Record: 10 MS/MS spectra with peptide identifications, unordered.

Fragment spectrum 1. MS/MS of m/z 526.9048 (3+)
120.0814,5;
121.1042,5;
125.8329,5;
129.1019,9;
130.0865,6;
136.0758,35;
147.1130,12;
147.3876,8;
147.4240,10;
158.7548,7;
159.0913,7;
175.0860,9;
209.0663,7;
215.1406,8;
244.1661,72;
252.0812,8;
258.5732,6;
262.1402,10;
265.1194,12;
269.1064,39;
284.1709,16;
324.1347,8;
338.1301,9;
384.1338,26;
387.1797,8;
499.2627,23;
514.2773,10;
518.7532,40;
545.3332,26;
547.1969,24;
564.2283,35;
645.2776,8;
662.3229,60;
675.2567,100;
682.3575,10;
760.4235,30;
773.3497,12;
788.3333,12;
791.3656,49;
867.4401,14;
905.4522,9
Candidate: MHDYQIEYTNHK, probability 99%
PTMs: none
Cleavages seen: 9 of 11
Neutral mass: 1577.693 Da
Annotated peaks:
147.1130: y1
284.1709: y2
499.2627: y4
662.3229: y5
791.3656: y6
269.1064: b2
384.1338: b3
547.1969: b4
675.2567: b5
338.1301: b5²⁺
788.3333: b6
129.1019: y1-H2O
130.0865: y1-NH3
773.3497: y6-H2O
387.1797: y6-H2O²⁺
265.1194: internal YT
136.0758: Y immonium

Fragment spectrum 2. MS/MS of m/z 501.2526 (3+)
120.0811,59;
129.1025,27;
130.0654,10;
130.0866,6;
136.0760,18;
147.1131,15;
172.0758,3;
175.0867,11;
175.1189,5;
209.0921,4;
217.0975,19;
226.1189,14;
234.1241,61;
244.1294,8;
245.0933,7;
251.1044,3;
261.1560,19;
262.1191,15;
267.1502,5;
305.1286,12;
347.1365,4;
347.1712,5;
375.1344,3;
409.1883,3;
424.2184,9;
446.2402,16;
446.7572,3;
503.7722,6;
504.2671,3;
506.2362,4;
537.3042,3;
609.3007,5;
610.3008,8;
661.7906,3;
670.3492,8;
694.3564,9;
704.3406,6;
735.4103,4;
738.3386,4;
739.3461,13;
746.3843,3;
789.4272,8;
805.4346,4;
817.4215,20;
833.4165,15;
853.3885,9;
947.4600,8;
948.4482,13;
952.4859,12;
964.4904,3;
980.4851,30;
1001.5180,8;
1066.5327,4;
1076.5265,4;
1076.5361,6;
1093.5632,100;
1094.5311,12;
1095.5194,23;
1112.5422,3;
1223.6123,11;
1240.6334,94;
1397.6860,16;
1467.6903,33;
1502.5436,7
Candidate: NFFSDRPTLYNK, probability 99%
PTMs: none
Cleavages seen: 9 of 11
Protein's organism: Trichoplusia ni
Neutral mass: 1500.736 Da
Annotated peaks:
147.1131: y1
261.1560: y2
424.2184: y3
537.3042: y4
735.4103: y6
503.7722: y8²⁺
1093.5632: y9
1240.6334: y10
694.3564: y11²⁺
262.1191: b2
409.1883: b3
129.1025: y1-H2O
130.0866: y1-NH3
244.1294: y2-NH3
1076.5361: y9-NH3
1223.6123: y10-NH3
245.0933: b2-NH3
234.1241: a2
506.2362: internal FSDR
120.0811: F immonium
136.0760: Y immonium

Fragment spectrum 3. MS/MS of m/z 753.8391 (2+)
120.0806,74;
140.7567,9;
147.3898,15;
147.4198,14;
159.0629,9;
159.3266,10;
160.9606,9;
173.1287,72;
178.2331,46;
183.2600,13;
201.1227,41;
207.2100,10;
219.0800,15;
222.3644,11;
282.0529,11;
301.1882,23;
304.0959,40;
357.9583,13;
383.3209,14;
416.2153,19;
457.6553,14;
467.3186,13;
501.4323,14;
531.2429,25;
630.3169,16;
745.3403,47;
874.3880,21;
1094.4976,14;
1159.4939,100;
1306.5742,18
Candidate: SLFGNNEDVDDGPK, probability 99%
PTMs: none
Cleavages seen: 8 of 13
Protein's organism: Trichoplusia ni
Neutral mass: 1505.664 Da
Annotated peaks:
301.1882: y3
416.2153: y4
531.2429: y5
630.3169: y6
745.3403: y7
874.3880: y8
1159.4939: y11
1306.5742: y12
201.1227: b2
173.1287: a2
120.0806: F immonium

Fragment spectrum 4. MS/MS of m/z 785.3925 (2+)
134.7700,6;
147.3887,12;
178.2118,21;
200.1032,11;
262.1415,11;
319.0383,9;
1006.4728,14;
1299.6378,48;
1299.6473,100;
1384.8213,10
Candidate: QAAPPVSSEDLNVDK, probability 90%
PTMs: none
Cleavages seen: 4 of 14
Protein's organism: Trichoplusia ni
Neutral mass: 1568.770 Da
Annotated peaks:
262.1415: y2
1006.4728: y9
1299.6473: y12
200.1032: b2

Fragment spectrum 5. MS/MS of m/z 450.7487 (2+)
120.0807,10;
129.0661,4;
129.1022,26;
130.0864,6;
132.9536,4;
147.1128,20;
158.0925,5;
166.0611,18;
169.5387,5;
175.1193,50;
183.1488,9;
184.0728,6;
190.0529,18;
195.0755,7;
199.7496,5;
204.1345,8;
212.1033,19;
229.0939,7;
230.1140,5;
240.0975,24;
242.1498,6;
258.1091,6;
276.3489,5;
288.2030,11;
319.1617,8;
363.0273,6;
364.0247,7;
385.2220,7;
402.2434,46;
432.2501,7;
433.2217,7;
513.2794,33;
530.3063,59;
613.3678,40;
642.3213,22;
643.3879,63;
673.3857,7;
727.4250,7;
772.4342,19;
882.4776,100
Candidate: QEIQNIR, probability 99%
PTMs: none
Cleavages seen: 6 of 6
Neutral mass: 899.483 Da
Annotated peaks:
175.1193: y1
288.2030: y2
402.2434: y3
530.3063: y4
643.3879: y5
772.4342: y6
258.1091: b2
158.0925: y1-NH3
385.2220: y3-NH3
513.2794: y4-NH3
240.0975: b2-H2O
230.1140: a2
242.1498: internal IQ

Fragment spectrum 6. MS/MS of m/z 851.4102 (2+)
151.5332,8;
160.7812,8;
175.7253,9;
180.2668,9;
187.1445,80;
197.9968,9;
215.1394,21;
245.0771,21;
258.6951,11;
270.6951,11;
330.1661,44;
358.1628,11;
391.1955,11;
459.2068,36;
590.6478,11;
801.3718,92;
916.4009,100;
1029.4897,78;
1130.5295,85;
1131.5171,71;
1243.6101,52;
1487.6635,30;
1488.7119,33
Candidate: TLDELTLDSFNMFR, probability 99%
PTMs: none
Cleavages seen: 7 of 13
Neutral mass: 1700.806 Da
Annotated peaks:
801.3718: y6
916.4009: y7
1029.4897: y8
1130.5295: y9
1243.6101: y10
1487.6635: y12
215.1394: b2
330.1661: b3
459.2068: b4
187.1445: a2
245.0771: internal DE
358.1628: internal LDE

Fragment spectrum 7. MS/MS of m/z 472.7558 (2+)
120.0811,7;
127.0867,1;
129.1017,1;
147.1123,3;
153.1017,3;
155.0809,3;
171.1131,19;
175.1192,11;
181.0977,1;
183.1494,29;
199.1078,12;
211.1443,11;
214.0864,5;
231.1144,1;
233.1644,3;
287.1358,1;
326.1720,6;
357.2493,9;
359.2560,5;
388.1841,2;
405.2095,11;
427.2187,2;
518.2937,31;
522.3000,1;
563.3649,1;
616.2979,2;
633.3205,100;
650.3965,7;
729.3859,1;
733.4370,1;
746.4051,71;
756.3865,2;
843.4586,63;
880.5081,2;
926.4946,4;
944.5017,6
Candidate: TPIDLTER, probability 99%
PTMs: none
Cleavages seen: 6 of 7
Protein's organism: Trichoplusia ni
Neutral mass: 943.497 Da
Annotated peaks:
175.1192: y1
405.2095: y3
518.2937: y4
633.3205: y5
746.4051: y6
843.4586: y7
199.1078: b2
427.2187: b4
287.1358: y2-NH3
388.1841: y3-NH3
616.2979: y5-NH3
181.0977: b2-H2O
171.1131: a2
944.5017: prec
183.1494: internal PI-CO
211.1443: internal PI
326.1720: internal PID

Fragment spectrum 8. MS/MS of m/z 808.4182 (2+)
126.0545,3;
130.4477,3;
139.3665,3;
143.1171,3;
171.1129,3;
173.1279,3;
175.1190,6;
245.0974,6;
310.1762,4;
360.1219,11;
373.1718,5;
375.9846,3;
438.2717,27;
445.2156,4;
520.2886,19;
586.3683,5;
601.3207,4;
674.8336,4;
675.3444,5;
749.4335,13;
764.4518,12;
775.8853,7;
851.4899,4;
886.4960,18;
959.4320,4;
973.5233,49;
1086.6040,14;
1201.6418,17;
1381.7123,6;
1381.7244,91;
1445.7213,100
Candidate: GIPM[Oxidation]DISHYNALLR, probability 99%
PTMs: oxidation on M4
Cleavages seen: 9 of 13
Neutral mass: 1614.822 Da
Annotated peaks:
175.1190: y1
586.3683: y5
749.4335: y6
886.4960: y7
973.5233: y8
1086.6040: y9
1201.6418: y10
601.3207: y10²⁺
674.8336: y11²⁺
1445.7213: y12
171.1129: b2
1381.7244: y12-CH4SO
143.1171: a2
245.0974: internal PM[Oxidation]
360.1219: internal PM[Oxidation]D

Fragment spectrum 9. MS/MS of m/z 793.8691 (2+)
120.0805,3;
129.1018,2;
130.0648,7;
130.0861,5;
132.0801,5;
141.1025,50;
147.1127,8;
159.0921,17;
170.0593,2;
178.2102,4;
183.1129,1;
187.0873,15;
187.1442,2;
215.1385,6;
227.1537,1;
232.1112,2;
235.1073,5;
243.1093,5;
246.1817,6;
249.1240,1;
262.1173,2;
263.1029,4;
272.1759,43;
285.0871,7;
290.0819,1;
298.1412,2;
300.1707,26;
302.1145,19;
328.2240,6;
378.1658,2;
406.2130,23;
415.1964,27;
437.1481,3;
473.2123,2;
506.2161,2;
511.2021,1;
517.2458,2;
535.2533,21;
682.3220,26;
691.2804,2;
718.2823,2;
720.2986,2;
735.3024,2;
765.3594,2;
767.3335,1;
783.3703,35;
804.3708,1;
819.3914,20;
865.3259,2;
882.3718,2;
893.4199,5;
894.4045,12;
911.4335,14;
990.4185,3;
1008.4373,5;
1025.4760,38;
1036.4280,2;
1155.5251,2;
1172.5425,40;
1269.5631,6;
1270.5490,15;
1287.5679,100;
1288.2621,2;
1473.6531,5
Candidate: LWDFNQTFEC[Carbamidomethyl]VK, probability 99%
PTMs: carbamidomethylation on C10
Cleavages seen: 11 of 11
Neutral mass: 1585.724 Da
Annotated peaks:
147.1127: y1
246.1817: y2
406.2130: y3
535.2533: y4
682.3220: y5
783.3703: y6
911.4335: y7
1025.4760: y8
1172.5425: y9
1287.5679: y10
1473.6531: y11
300.1707: b2
415.1964: b3
804.3708: b6
129.1018: y1-H2O
130.0861: y1-NH3
517.2458: y4-H2O
765.3594: y6-H2O
893.4199: y7-H2O
894.4045: y7-NH3
1008.4373: y8-NH3
1155.5251: y9-NH3
1269.5631: y10-H2O
1270.5490: y10-NH3
272.1759: a2
235.1073: internal DF-CO
243.1093: internal NQ
249.1240: internal TF
262.1173: internal FN
263.1029: internal DF
290.0819: internal EC[Carbamidomethyl]
302.1145: internal WD
378.1658: internal TFE
437.1481: internal FEC[Carbamidomethyl]
120.0805: F immonium
159.0921: W immonium

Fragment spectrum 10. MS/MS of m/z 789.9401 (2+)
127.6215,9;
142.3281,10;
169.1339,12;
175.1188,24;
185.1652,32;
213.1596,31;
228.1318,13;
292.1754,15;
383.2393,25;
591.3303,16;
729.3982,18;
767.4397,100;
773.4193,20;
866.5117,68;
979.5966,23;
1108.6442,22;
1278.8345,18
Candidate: VLEEELVALEAHVK, probability 90%
PTMs: none
Cleavages seen: 6 of 13
Protein's organism: Trichoplusia ni
Neutral mass: 1577.866 Da
Annotated peaks:
383.2393: y3
767.4397: y7
866.5117: y8
979.5966: y9
1108.6442: y10
213.1596: b2
185.1652: a2

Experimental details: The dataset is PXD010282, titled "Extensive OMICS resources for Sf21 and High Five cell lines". The study covers Spodoptera frugiperda and Trichoplusia ni. The digestion used trypsin. Note that fragments of known charge are reported as if singly charged.